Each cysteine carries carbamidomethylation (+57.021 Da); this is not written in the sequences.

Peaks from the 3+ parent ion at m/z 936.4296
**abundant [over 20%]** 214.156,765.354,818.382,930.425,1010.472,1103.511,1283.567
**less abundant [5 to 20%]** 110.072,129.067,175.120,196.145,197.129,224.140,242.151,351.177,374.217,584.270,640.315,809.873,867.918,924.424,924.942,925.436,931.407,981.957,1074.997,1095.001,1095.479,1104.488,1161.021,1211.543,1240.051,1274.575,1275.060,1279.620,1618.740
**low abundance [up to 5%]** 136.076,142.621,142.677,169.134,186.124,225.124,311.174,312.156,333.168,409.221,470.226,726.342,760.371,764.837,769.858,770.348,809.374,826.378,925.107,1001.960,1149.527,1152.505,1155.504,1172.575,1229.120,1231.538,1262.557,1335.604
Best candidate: QISGTDGEGNNVPSGDFSREWAEAQR
Assignment confidence: 0.99
Modifications: none
Chemical formula: C116H175N37O45
Error: +4.5 ppm
Share of listed intensity explained: 78%
Backbone bonds with an ion: 17 of 25
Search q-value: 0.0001
Organism: Homo sapiens
Observed mass: 2806.267 Da
Residues whose order the peaks leave open: Q1-I2, G15-D16, F17-E20, W21-E23, A24-Q25
Peak labels: 175.12 is y1+; 374.22 is y3+; 760.37 is y6+; 1279.62 is y10+; 640.32 is y10++; 726.34 is y12++; 769.86 is y13++; 818.38 is y14++; 867.92 is y15++; 924.94 is y16++; 981.96 is y17++; 1010.47 is y18++; 1075.00 is y19++; 1103.51 is y20++; 1161.02 is y21++; 1211.54 is y22++; 1240.05 is y23++; 1283.57 is y24++; 242.15 is b2+; 1618.74 is y14-NH3+; 809.37 is y14-H2O++; 809.87 is y14-NH3++; 1001.96 is y18-NH3++; 1095.00 is y20-NH3++; 1152.51 is y21-NH3++; 1231.54 is y23-NH3++; 1274.58 is y24-H2O++; 1275.06 is y24-NH3++; 224.14 is b2-H2O+; 225.12 is b2-NH3+; 311.17 is b3-H2O+; 312.16 is b3-NH3+; 470.23 is b5-NH3+; 584.27 is b6-H2O+; 1155.50 is b12-NH3+; 214.16 is a2+; 930.43 is parent-H2O+++; 169.13 is internal-VP-CO; 197.13 is internal-VP; 925.44 is y16++ isotope

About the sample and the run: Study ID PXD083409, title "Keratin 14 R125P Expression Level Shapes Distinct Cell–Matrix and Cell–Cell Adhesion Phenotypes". Sample origin: Homo sapiens. Conditions of this sample: material: integrin adhesion complexes from keratinocytes; time: 72 h culture; extract: DTBP-crosslinked integrin adhesion complex isolation, in-gel trypsin digestion. enzyme=trypsin. Acquired on Q Exactive HF.